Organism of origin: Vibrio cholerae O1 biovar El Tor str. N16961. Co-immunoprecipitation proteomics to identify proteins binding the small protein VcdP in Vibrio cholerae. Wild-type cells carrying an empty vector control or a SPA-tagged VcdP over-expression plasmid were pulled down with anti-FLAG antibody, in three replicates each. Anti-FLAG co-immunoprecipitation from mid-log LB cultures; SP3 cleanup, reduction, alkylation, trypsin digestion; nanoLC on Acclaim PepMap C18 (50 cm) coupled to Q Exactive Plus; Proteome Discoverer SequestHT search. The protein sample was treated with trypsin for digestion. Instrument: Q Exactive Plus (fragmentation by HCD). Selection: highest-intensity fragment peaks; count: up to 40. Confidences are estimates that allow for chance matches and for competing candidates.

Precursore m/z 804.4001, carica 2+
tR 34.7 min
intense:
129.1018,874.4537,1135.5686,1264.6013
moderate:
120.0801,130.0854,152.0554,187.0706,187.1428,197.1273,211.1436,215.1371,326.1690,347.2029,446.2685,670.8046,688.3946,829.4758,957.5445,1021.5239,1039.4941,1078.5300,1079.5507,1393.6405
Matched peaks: y3 +TAR at 347.2029, y4 +V at 446.2685, y6 +EL at 688.3946, y8 +AD at 874.4537, y9 +F at 1021.5239, y10 +G at 1078.5300, y11 +G at 1135.5686, y12 +E at 1264.6013, y13 +E at 1393.6405, b2 +LT at 215.1371, b2-H2O at 197.1273, b3-H2O at 326.1690, a2 at 187.1428, int. EG at 187.0706, F immonium at 120.0801
Best match: LTEEGGFADELVTAR - near certain, 99%
PTMs: none
Molecular formula: C69H110N18O26
Bond coverage: 9 of 14
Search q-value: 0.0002